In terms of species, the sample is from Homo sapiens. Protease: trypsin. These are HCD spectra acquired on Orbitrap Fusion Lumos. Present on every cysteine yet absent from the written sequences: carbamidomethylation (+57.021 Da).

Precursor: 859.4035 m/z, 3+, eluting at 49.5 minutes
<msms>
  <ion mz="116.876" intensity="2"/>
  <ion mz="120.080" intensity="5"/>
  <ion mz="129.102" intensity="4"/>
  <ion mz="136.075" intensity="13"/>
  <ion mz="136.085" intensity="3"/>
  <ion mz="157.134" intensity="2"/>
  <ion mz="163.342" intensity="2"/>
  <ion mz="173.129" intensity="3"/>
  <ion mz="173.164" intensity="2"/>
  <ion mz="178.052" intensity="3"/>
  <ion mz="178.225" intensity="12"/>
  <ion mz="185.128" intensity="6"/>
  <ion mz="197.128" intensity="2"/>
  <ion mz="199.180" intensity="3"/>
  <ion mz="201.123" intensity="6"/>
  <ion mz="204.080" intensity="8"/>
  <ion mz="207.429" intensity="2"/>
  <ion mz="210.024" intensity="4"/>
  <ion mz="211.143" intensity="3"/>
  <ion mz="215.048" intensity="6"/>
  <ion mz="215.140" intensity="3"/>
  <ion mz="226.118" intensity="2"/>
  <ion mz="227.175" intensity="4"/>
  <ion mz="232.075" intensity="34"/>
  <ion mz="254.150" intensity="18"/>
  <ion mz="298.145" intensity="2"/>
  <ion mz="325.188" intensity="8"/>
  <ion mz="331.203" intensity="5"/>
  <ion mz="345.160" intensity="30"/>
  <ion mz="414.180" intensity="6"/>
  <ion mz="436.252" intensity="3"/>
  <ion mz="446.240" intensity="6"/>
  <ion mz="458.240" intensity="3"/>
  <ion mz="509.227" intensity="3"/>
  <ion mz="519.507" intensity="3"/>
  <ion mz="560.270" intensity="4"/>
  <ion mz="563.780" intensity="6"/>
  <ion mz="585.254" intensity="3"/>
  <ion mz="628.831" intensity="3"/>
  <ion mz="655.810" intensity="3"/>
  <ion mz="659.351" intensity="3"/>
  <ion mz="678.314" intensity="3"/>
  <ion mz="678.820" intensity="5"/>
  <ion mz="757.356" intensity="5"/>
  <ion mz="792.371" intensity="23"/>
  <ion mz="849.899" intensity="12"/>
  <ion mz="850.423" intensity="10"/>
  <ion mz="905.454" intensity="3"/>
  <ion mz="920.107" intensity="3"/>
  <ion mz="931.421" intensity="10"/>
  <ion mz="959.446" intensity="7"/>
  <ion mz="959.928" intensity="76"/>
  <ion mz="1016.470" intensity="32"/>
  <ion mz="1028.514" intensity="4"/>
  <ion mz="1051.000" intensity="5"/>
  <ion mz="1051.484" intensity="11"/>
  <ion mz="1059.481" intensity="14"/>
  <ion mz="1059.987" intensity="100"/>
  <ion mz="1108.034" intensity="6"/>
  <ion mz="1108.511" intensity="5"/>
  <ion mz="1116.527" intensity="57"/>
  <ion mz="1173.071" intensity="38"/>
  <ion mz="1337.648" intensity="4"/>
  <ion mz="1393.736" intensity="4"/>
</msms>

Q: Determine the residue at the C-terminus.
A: Arginine (R).

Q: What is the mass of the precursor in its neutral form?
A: It comes to 2575.189 Da, via (m/z − 1.00728) × 3.

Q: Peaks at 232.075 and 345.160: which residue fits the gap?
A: The gap amounts to 113.085; the matching residue is leucine or isoleucine (L/I) at residue mass 113.084.

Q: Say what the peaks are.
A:
y1 +R[Label:13C(6)15N(4)] 185.13
y3 +FN 446.24
y9^2+ 563.78
y11^2+ +ND 678.31
y13^2+ +VE 792.37
y15^2+ +YD 931.42
y16^2+ +G 959.93
y17^2+ +L 1016.47
y18^2+ +S 1059.99
y19^2+ +I 1116.53
y20^2+ +L 1173.07
b2 +AC 232.08
b3 +L 345.16
b4 +I 458.24
y6-H2O 757.36
a2 204.08
int. IS-CO 173.13
int. LI-CO 199.18
int. IS 201.12
int. LI 227.18
imm F 120.08
imm Y 136.08
y11^2+ 13C 678.82

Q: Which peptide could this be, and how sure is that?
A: ACLISLGYDVENDR[Label:13C(6)15N(4)]QGEAEFNR[Label:13C(6)15N(4)]
Reliability: near certain, 99%
Could also be: none close

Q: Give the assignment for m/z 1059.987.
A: m/z 1059.987, ion y18^2+, the last 18 residues (SLGYDVENDRQGEAEFNR), charge 2+.

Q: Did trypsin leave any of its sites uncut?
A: The peptide contains none.

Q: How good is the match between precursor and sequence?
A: Calculation gives m/z 859.4031, hence an error of +0.4 ppm.

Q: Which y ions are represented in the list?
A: y1, y3, y9, y11, y13, y15, y16, y17, y18, y19 and y20.